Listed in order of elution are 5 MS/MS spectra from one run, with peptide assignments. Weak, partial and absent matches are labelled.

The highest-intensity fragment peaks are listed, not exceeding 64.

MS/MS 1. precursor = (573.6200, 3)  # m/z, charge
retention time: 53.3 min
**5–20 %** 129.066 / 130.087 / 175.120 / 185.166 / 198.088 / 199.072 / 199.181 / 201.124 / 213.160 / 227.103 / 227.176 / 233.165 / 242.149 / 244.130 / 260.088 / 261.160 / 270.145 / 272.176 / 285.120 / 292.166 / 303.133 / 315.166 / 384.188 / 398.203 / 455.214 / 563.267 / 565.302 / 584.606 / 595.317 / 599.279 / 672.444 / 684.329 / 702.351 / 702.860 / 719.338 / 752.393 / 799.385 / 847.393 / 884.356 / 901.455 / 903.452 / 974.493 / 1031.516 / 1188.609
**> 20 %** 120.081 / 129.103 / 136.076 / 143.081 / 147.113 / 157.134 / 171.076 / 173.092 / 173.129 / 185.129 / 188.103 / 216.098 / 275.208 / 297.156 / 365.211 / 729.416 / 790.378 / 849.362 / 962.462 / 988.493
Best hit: NTVSQSISGDPEIDKK as its M+1 isotope, medium, 70%; else NTVSQ(+0.98)SISGDPEIDKK, very low, 20%
Deamidation and a 13C precursor both add about 1 Da.
Peak annotations, assuming the first: 147.11 -> y1+; 275.21 -> y2+; 729.42 -> y6+; 365.21 -> y6++; 901.46 -> y8+; 988.49 -> y9+; 1188.61 -> y11+; 702.35 -> y13++; 216.10 -> b2+; 315.17 -> b3+; 129.10 -> y1-H2O+; 130.09 -> y1-NH3+; 198.09 -> b2-H2O+; 199.07 -> b2-NH3+; 297.16 -> b3-H2O+; 384.19 -> b4-H2O+; 599.28 -> b6-H2O+; 188.10 -> a2+; 260.09 -> internal SGD; 455.21 -> internal DPEI

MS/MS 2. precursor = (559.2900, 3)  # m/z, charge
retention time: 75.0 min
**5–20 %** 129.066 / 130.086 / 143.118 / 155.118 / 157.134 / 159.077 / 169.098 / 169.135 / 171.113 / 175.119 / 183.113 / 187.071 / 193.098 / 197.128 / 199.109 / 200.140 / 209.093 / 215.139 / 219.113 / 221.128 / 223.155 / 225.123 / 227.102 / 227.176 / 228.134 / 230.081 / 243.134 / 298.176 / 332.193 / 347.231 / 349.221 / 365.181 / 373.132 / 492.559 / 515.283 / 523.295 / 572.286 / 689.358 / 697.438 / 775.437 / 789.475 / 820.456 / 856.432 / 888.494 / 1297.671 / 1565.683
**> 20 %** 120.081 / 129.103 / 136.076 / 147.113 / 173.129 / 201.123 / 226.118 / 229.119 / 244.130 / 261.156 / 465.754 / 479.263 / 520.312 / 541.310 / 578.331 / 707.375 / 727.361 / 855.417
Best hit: DKPVTGEQIEVFANK as its M+1 isotope, low, 55%; else DKPVTGEQ(+0.98)IEVFANK, very low, 30%
Deamidation and a 13C precursor both add about 1 Da.
Peak annotations, assuming the first: 147.11 -> y1+; 261.16 -> y2+; 332.19 -> y3+; 479.26 -> y4+; 578.33 -> y5+; 707.38 -> y6+; 820.46 -> y7+; 244.13 -> b2+; 727.36 -> b7+; 855.42 -> b8+; 129.10 -> y1-H2O+; 130.09 -> y1-NH3+; 689.36 -> y6-H2O+; 465.75 -> y8-H2O++; 226.12 -> b2-H2O+; 227.10 -> b2-NH3+; 298.18 -> internal PVT; 120.08 -> immonium F

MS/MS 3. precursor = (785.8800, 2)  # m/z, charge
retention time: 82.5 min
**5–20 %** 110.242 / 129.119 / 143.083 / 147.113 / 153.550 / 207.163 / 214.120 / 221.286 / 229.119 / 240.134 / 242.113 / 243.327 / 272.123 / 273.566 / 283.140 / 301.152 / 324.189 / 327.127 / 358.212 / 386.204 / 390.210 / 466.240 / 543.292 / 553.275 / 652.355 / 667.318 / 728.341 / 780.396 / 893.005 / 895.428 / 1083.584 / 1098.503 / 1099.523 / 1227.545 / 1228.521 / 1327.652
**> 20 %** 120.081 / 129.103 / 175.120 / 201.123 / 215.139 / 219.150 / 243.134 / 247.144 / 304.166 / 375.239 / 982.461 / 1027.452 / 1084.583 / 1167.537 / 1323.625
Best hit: FVGVNASDINYSAGR as its M+1 isotope, fairly high, 90%
Order not fixed by the main ion series: F1-V2, N5-A6, S12-G14
Peak annotations: 175.12 -> y1+; 390.21 -> y4+; 553.28 -> y5+; 667.32 -> y6+; 780.40 -> y7+; 895.43 -> y8+; 982.46 -> y9+; 1167.54 -> y11+; 1323.63 -> y13+; 247.14 -> b2+; 304.17 -> b3+; 219.15 -> a2+; 201.12 -> internal DI-CO; 214.12 -> internal VN; 229.12 -> internal DI; 120.08 -> immonium F

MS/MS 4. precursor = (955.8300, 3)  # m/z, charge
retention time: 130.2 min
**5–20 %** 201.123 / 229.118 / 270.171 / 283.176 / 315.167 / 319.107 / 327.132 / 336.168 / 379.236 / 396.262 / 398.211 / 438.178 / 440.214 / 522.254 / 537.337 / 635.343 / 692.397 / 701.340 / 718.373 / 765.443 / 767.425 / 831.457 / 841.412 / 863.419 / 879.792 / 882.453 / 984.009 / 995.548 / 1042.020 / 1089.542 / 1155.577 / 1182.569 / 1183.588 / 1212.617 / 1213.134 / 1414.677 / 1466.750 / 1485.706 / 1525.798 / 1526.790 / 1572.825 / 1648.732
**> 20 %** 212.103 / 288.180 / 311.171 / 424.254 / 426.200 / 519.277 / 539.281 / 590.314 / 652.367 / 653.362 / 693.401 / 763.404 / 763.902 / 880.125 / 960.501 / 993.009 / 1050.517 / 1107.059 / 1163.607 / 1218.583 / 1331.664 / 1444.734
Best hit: IDPNVLLDPADEKLLEEEIQAPTSSK as its M+1 isotope, fairly high, 90%
Order not fixed by the main ion series: I1-D2, P3-N4, P9-D11, P22-K26
Peak annotations: 519.28 -> y5+; 590.31 -> y6+; 718.37 -> y7+; 831.46 -> y8+; 960.50 -> y9+; 1089.54 -> y10+; 1218.58 -> y11+; 1331.66 -> y12+; 1444.73 -> y13+; 1572.83 -> y14+; 993.01 -> y18++; 1050.52 -> y19++; 1107.06 -> y20++; 1213.13 -> y22++; 229.12 -> b2+; 440.21 -> b4+; 539.28 -> b5+; 652.37 -> b6+; 765.44 -> b7+; 1163.61 -> b11+; 701.34 -> y7-NH3+; 984.01 -> y18-H2O++; 1042.02 -> y19-NH3++; 522.25 -> b5-NH3+; 635.34 -> b6-NH3+; 201.12 -> a2+; 212.10 -> internal PN; 311.17 -> internal PNV; 327.13 -> internal DPN; 424.25 -> internal PNVL; 426.20 -> internal DPNV; 537.34 -> internal PNVLL

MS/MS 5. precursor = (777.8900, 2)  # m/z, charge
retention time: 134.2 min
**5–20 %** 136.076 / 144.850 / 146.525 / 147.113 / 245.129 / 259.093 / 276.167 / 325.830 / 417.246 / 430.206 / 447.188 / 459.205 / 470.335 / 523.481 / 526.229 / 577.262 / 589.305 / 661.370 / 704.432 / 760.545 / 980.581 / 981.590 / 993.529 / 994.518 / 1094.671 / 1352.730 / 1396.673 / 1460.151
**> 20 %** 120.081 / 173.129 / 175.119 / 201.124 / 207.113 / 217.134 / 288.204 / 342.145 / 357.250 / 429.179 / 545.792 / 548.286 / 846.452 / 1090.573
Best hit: QTFSPFGQIMEIR as its M+1 isotope, medium, 70%; else Q(+0.98)TFSPFGQIMEIR, very low, 20%
Deamidation and a 13C precursor both add about 1 Da.
Peak annotations, assuming the first: 175.12 -> y1+; 288.20 -> y2+; 417.25 -> y3+; 548.29 -> y4+; 661.37 -> y5+; 846.45 -> y7+; 993.53 -> y8+; 1090.57 -> y9+; 545.79 -> y9++; 589.31 -> y10++; 447.19 -> b4-NH3+; 217.13 -> internal PF-CO; 245.13 -> internal PF; 430.21 -> internal PFGQ; 120.08 -> immonium F

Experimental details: Material from Homo sapiens was analysed. Sample conditions: material: cord blood-derived erythroid cells; fraction: SCX fraction 2; method: Q Exactive, label-free. Proteolytic enzyme: trypsin. Fragment ions were generated by HCD.